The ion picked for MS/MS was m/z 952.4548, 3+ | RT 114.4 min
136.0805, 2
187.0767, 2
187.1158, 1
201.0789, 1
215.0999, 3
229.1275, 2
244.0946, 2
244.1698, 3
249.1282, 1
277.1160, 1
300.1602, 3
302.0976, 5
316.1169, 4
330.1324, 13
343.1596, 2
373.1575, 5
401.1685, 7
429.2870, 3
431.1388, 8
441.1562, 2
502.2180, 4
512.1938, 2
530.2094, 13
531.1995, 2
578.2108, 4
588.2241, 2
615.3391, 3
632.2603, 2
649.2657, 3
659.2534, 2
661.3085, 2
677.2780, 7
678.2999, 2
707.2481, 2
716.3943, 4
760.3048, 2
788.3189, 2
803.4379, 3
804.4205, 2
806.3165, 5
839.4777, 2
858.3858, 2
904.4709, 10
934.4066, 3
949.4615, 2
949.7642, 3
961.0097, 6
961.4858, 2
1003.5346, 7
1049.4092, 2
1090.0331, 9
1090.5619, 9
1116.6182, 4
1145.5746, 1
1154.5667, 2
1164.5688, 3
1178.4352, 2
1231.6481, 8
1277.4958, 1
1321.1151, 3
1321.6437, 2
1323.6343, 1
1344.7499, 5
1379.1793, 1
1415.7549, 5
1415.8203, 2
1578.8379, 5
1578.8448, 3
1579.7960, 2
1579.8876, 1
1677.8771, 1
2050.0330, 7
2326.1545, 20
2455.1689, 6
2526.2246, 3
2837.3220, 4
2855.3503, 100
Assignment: VDDAEFEENEVYAIDIVTSTGEGKPK
Confidence: confident
Modifications: none
Formula: C124H191N29O48
Calculated mass: 2854.3396 Da
Precursor error: +1.0 ppm
Neutral mass: 2854.343 Da
Explained peaks:
  244.17 y2
  429.29 y4
  615.34 y6
  716.39 y7
  803.44 y8
  904.47 y9
  1003.53 y10
  1116.62 y11
  1231.65 y12
  1344.75 y13
  1415.75 y14
  1578.84 y15
  1677.88 y16
  961.01 y18²⁺
  2050.03 y19
  1090.03 y20²⁺
  2326.15 y21
  2455.17 y22
  2526.22 y23
  1321.12 y24²⁺
  215.10 b2
  330.13 b3
  401.17 b4
  530.21 b5
  677.28 b6
  806.32 b7
  1049.41 b9
  1178.44 b10
  1277.50 b11
  1154.57 y21-H2O²⁺
  512.19 b5-H2O
  788.32 b7-H2O
  502.22 a5
  2855.35 prec
  244.09 int EN
  277.12 int EF
  302.10 int DDA
  343.16 int NEV
  431.14 int DDAE

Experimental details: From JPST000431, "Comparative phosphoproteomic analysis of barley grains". The digestion used trypsin. Acquired on TripleTOF 5600.